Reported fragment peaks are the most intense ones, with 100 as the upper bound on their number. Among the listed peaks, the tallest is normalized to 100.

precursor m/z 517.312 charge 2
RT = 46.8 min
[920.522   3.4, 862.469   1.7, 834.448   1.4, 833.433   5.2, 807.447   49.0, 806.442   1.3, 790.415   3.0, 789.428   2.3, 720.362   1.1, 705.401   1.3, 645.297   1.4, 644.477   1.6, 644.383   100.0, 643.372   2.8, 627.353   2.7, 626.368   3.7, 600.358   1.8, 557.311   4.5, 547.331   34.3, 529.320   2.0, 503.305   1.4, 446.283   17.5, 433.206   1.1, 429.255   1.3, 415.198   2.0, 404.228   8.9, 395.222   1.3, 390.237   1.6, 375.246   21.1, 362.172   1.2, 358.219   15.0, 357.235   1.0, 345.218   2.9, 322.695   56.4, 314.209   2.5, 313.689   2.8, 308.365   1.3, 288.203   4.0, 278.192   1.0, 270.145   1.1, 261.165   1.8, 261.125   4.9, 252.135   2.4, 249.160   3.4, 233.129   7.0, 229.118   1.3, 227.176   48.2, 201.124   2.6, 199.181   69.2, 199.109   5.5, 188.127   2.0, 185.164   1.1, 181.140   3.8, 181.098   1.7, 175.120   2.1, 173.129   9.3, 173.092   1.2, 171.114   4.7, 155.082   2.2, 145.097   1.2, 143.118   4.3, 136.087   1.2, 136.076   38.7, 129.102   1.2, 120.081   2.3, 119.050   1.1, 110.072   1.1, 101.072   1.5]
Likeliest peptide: IIYPTAPPR[Label:13C(6)] 0.99
Mods: a heavy SILAC label on R9
Formula: C43[13C]6H78N12O12
Matched intensity: 87%
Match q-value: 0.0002
Protein: Lysophospholipase-like protein 1 (LYPLAL1, Q5VWZ2)
Residues: 56-64
Residues the ladder does not order: none
Fragment annotation:
- 181.14: y1
- 278.19: y2
- 375.25: y3
- 446.28: y4
- 547.33: y5
- 644.38: y6
- 322.70: y6^2
- 807.45: y7
- 404.23: y7^2
- 227.18: b2
- 390.24: b3
- 261.17: y2-NH3
- 357.24: y3-H2O
- 358.22: y3-NH3
- 429.26: y4-NH3
- 529.32: y5-H2O
- 626.37: y6-H2O
- 627.35: y6-NH3
- 313.69: y6-H2O^2
- 790.42: y7-NH3
- 395.22: y7-H2O^2
- 199.18: a2
- 145.10: int TA-CO
- 155.08: int TA-H2O
- 171.11: int PT-CO
- 173.09: int TA
- 181.10: int PT-H2O
- 199.11: int PT
- 233.13: int YP-CO
- 252.14: int PTA-H2O
- 261.13: int YP
- 270.15: int PTA
- 362.17: int YPT
- 433.21: int YPTA
- 136.08: immonium Y

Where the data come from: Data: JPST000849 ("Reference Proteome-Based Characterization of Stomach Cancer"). Origin (species): Homo sapiens. Recorded for this sample: strain: MKN-74; material: cells; health: stomach cancer; fraction: fraction 7. Proteins were digested with trypsin. MS2 spectra: HCD, acquired on Q Exactive.